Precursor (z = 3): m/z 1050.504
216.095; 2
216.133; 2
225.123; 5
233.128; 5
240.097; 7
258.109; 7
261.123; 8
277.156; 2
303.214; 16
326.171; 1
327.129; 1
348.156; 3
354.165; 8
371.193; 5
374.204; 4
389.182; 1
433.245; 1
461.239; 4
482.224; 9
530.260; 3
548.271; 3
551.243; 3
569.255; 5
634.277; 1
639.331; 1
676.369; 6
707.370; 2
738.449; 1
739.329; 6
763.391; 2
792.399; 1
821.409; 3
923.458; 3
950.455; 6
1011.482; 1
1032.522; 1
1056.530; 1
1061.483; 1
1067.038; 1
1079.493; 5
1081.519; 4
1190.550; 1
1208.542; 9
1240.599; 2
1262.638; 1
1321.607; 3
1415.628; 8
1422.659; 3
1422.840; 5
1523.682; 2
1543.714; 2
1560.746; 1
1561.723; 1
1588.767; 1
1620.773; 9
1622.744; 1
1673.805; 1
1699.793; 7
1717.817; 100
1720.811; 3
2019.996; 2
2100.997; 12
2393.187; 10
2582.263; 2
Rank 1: (pyro)-QLEQSTSPYLSSKPPTTIEEENTTSDKR [99%]
Mods: cyclisation to pyroglutamate on the N-terminus; Monoisotopic mass: 3148.5048 Da; Intensity explained: 84%; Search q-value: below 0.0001; Protein: OCIA domain-containing protein (G4VJT4); Protein positions: 137-164; Species: Schistosoma mansoni; Neutral mass: 3148.490 Da; Order taken from the database: Q1-L2, P8-Y9, P15-T16, T23-D26, K27-R28
Ion assignments: y15 1717.817, y2 303.214, y21 2393.187, b4 482.224, y14 1620.773, y10 1208.542, int(PY) 261.123, b3 354.165, b26-17^2+ 1415.628, int(EQ) 258.109, y15-18 1699.793, int(EQ-18) 240.097, int(PYLSSK) 676.369, b7-18 739.329, y8 950.455, int(LEQ) 371.193, b5 569.255, y9 1079.493, int(PY-28) 233.128, b2 225.123, int(SPYL) 461.239, int(PYL) 374.204, y16^2+ 923.458, b5-18 551.243, int(PYLSS) 548.271, y12 1422.659, y7 821.409, int(SPY) 348.156, y11 1321.607, y6 707.370, y22^2+ 1240.599, int(SK) 216.133, y18 2019.996, int(YL) 277.156, int(PPTTIE) 639.331, y10-18 1190.550, y9-18 1061.483, y19^2+ 1067.038, a3 326.171

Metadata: In terms of species, the sample is from Schistosoma mansoni. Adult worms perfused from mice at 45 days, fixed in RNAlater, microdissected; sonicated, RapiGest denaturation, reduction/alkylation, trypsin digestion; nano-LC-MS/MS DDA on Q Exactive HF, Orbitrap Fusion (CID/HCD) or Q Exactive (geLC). Conditions of this sample: material: male head; time: adult, 45 days after mouse infection; sex: male. Protein digestion was performed with trypsin.